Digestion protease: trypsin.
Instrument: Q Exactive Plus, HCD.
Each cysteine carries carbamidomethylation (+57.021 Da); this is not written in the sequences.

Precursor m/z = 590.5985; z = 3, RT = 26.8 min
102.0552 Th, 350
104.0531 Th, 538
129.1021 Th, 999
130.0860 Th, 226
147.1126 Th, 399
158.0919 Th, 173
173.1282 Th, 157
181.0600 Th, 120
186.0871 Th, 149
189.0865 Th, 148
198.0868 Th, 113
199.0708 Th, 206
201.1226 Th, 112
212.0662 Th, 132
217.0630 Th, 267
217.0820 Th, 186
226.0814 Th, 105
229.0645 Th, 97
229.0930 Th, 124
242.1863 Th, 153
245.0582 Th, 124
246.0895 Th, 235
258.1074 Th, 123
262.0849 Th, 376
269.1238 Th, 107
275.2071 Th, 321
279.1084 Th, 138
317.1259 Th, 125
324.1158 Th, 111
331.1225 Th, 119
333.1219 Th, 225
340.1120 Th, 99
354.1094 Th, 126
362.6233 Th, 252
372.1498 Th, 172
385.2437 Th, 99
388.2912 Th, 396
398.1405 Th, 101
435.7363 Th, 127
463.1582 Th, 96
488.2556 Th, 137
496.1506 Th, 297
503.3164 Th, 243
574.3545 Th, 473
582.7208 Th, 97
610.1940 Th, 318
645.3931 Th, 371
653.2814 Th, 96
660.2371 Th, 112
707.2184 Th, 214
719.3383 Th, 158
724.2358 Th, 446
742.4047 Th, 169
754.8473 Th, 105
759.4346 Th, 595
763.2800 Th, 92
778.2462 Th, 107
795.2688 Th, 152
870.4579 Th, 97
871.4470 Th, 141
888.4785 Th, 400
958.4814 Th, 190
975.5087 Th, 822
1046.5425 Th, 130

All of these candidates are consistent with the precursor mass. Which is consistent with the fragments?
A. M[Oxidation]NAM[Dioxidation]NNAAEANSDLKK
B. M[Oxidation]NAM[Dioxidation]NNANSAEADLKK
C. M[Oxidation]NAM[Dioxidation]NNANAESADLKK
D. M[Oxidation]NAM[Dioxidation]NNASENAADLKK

Best fit: D
b and y ions with a match: 15 for A, 16 for B, 16 for C and 19 for D.

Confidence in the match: strong
Marked peaks: 147.1126: y1, 275.2071: y2, 388.2912: y3, 503.3164: y4, 574.3545: y5, 645.3931: y6, 759.4346: y7, 888.4785: y8, 975.5087: y9, 488.2556: y9(2+), 1046.5425: y10, 719.3383: y13(2+), 754.8473: y14(2+), 262.0849: b2, 333.1219: b3, 496.1506: b4, 610.1940: b5, 724.2358: b6, 795.2688: b7, 129.1021: y1-18, 130.0860: y1-17, 742.4047: y7-17, 870.4579: y8-18, 871.4470: y8-17, 435.7363: y8-18(2+), 958.4814: y9-17, 198.0868: b2-64, 245.0582: b2-17, 269.1238: b3-64, 660.2371: b6-64, 707.2184: b6-17, 778.2462: b7-17, 158.0919: int. NA-28, 186.0871: int. NA, 189.0865: int. SE-28, 199.0708: int. SE-18, 217.0820: int. SE, 229.0930: int. NN, 242.1863: int. LK, 258.1074: int. AAD, 331.1225: int. SEN, 372.1498: int. NAAD, 463.1582: int. NAM[Dioxidation]N, 102.0552: E immonium, 104.0531: M immonium